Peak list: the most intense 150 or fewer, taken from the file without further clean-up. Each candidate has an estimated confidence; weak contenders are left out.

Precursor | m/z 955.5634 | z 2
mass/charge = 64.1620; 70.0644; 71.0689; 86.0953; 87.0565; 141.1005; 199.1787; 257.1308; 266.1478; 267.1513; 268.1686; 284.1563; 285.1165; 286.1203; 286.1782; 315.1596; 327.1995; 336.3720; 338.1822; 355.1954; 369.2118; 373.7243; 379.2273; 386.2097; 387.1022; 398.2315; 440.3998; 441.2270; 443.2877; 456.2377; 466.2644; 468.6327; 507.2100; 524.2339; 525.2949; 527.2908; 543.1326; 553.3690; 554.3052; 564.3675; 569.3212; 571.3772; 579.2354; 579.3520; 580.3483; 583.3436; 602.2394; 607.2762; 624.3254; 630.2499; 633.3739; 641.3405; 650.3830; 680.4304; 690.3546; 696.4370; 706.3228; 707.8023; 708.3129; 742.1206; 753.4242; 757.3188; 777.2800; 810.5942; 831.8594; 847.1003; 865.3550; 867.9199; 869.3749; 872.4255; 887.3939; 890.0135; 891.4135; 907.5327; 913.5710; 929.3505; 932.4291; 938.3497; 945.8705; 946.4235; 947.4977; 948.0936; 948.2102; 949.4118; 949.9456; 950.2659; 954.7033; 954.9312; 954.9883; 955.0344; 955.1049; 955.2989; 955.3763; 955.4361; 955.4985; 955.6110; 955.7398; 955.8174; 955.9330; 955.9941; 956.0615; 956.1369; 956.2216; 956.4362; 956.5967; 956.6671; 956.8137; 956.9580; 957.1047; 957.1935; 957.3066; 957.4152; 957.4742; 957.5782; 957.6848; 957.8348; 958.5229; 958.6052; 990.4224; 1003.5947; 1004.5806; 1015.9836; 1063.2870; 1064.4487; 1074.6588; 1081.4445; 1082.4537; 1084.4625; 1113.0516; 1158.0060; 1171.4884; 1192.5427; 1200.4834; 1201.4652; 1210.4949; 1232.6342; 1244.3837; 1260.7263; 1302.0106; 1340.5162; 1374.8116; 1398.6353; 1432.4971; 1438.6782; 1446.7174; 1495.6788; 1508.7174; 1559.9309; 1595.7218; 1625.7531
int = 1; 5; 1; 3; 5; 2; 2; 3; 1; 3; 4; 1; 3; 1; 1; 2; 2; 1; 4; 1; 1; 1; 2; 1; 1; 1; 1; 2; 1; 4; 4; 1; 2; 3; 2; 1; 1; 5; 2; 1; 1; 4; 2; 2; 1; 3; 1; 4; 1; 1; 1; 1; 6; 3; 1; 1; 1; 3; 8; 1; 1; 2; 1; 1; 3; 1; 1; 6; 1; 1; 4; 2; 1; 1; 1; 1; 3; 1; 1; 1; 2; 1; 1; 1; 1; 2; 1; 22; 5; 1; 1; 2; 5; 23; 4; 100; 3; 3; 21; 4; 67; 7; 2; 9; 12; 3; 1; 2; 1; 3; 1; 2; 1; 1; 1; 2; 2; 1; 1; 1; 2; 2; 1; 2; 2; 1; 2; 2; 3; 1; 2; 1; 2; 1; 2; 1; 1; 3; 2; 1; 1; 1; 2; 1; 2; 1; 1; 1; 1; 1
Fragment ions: y5 at 527.2908, y9 at 907.5327, y12 +PQK at 1260.7263, b3 +APP at 266.1478, b4 +L at 379.2273, b5 +S at 466.2644, b7 +AI at 650.3830, b10 +PQK at 1003.5947, a2 at 141.1005, Imm-P at 70.0644, Imm-L/I at 86.0953
Proposed sequence: APPLSAIPQKAPVIPAPSR
ID confidence: 85%
Alternatives: something unlisted (15%)
Calculated monoisotopic mass: 1909.1149 Da
Precursor error: -1.4 ppm
Share of listed intensity explained: 6%
Bond coverage: 6 of 18
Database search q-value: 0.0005
Protein match: Golgi associated RAB2 interactor family member 5B (GARIN5B, F7BGV3)
Location: 581-599
Taxon: Equus caballus
Precursor neutral mass: 1909.112 Da

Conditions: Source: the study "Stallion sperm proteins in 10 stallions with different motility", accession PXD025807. The sample was taken from Equus caballus. Sample conditions: material: spermatozoa; method: reversed-phase UHPLC, positive ESI, Q-TOF, auto MS/MS, label-free. Protease for the digest: trypsin. How were the ions fragmented? By CID.